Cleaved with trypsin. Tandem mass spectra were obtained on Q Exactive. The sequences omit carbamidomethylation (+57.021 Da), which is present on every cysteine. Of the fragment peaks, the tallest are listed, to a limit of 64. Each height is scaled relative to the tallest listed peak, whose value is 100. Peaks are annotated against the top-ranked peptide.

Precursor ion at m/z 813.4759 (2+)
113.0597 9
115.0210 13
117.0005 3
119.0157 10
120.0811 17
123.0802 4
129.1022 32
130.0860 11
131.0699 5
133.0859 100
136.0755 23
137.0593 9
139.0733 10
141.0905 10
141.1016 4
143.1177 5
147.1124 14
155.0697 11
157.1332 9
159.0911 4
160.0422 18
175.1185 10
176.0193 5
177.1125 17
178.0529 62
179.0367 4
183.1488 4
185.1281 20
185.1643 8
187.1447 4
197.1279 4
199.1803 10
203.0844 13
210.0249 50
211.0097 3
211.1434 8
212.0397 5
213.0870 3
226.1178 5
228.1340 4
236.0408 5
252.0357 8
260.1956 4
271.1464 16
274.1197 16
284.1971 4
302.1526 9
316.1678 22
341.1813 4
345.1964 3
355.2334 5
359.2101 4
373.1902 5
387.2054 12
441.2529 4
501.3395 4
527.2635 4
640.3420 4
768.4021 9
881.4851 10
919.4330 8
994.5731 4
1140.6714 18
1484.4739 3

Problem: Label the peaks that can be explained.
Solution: y1-H2O (129.1022), y1-NH3 (130.0860), y1 (147.1124), a2 (157.1332), imm W (159.0911), b2 (185.1281), y2 (260.1956), b3 (316.1678), a4 (359.2101), b4 (387.2054), y4 (501.3395), y9 (1140.6714)

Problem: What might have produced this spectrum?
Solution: LAMAVPDKWIQILK (0.99)

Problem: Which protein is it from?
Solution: 1,4-alpha-glucan-branching enzyme (gbe1.L, Q6DFJ1), residues 422 to 435 (other genes whose proteins hold it: 3).